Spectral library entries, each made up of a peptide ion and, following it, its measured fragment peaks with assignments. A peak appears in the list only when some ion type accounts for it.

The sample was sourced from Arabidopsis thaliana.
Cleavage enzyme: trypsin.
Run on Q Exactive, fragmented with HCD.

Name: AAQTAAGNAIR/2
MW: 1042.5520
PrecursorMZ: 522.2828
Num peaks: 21
84.045 19 Imm-Q-17
86.097 17 Imm-L/I
101.071 83 Imm-Q
115.087 31 a2
143.081 49 b2
175.119 26 y1
200.103 15 int(AQ)
212.103 14 int(QT-18)
230.113 11 int(QT)
271.140 27 b3
288.202 9 y2
354.177 14 b4-18
372.186 11 b4
425.213 11 b5-18
442.240 44 y9-18^2
473.281 11 y4
530.302 67 y5
601.340 98 y6
672.376 75 y7
773.425 100 y8
884.452 10 y9-17
Chance of being right: 99%

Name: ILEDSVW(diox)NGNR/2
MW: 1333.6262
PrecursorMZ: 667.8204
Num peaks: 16
102.055 8 Imm-E
175.119 13 y1
199.180 100 a2
215.139 9 int(LE-28)
227.175 48 b2
243.133 14 int(LE)
460.226 16 y4
661.265 14 y5-17
678.295 28 y5
777.362 15 y6
864.392 34 y7
979.422 45 y8
1090.456 14 y9-18
1091.444 9 y9-17
1108.464 85 y9
1221.547 14 y10
Chance of being right: 90%

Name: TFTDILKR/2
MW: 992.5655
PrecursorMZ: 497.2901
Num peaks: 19
74.061 13 a1
84.081 11 Imm-K-17
86.097 64 Imm-L/I
88.040 17 Imm-D
120.081 18 Imm-F
175.119 20 y1
199.180 11 int(IL-28)
221.128 100 a2
227.175 6 int(IL)
249.123 27 b2
364.225 6 y6-18^2
373.231 13 y6^2
416.297 10 y3
437.760 5 y7-18^2
446.765 11 y7^2
488.287 10 precursor-18^2
529.381 18 y4
644.408 19 y5
745.455 72 y6
Chance of being right: 99%

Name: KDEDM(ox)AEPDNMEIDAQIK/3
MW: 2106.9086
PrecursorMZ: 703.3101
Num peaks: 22
147.113 41 y1
185.092 15 int(PD-28)
213.087 36 int(PD)
217.081 20 int(DE-28)
245.077 23 int(DE)
260.196 29 y2
315.130 19 int(DAQ)
327.130 67 int(PDN)
360.103 27 int(DED)
459.292 49 y4
470.189 15 b4-18
488.199 20 b4
574.319 94 y5
637.307 18 y11^2
687.404 100 y6
706.267 14 b6
771.317 23 b7-64
798.435 14 y7-18
816.446 93 y7
835.313 56 b7
947.493 17 y8
1161.433 20 b10
Chance of being right: 90%
Lower-ranked matches: KDEDMAEP(ox)DNMEIDAQIK - 5%